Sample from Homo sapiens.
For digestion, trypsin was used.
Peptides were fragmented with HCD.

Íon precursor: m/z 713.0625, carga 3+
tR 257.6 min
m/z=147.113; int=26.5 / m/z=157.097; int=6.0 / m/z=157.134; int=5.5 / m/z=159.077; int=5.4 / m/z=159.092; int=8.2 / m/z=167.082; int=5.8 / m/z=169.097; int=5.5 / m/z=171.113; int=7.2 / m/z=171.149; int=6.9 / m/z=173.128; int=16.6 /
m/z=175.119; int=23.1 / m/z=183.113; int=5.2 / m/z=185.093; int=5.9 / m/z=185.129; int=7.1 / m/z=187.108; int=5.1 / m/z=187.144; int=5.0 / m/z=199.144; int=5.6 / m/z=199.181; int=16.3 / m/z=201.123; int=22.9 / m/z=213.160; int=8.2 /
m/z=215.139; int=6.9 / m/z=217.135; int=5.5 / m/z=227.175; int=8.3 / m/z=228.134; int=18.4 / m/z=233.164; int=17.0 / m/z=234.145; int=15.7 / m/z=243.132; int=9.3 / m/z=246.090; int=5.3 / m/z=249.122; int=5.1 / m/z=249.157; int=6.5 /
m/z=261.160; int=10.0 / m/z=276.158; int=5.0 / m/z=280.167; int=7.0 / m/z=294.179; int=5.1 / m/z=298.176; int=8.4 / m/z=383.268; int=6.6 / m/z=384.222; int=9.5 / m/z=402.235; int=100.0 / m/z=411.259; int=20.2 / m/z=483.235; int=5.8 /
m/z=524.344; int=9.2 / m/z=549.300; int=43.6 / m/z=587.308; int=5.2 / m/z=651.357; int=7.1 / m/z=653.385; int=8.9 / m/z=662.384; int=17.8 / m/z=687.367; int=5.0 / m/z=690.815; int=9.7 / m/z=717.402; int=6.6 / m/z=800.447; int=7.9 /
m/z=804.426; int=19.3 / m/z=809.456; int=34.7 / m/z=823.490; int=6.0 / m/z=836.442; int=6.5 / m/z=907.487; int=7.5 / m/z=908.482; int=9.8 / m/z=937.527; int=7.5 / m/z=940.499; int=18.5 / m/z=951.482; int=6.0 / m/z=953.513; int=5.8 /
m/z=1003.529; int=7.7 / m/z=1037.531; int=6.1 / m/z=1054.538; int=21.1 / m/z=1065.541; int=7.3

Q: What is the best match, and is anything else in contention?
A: VAPSILIEFINMFLFPASK
Match probability: 99%

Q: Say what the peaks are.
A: 147.113 -> y1, 157.097 -> internal PS-CO, 159.077 -> internal AS, 167.082 -> internal PS-H2O, 169.097 -> internal AP, 171.113 -> b2, 173.128 -> internal SI-CO, 183.113 -> internal SI-H2O, 185.093 -> internal PS, 199.181 -> internal IL-CO, 201.123 -> internal SI, 215.139 -> internal IE-CO, 227.175 -> internal IL, 228.134 -> internal IN, 233.164 -> internal FI-CO, 234.145 -> y2, 243.132 -> internal IE, 246.090 -> internal NM, 261.160 -> internal FI, 280.167 -> internal PSI-H2O, 298.176 -> internal PSI, 384.222 -> y4-H2O, 402.235 -> y4, 411.259 -> internal PSIL, 524.344 -> internal PSILI, 549.300 -> y5, 653.385 -> internal PSILIE, 662.384 -> y6, 809.456 -> y7, 823.490 -> b8, 940.499 -> y8, 1054.538 -> y9

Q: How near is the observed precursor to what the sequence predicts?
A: Since the calculated m/z is 713.0637, the error works out to -1.7 ppm.

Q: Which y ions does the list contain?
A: y1, y2, y4, y5, y6, y7, y8 and y9.

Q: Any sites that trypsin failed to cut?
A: No site was missed.

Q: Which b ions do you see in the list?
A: b2 and b8.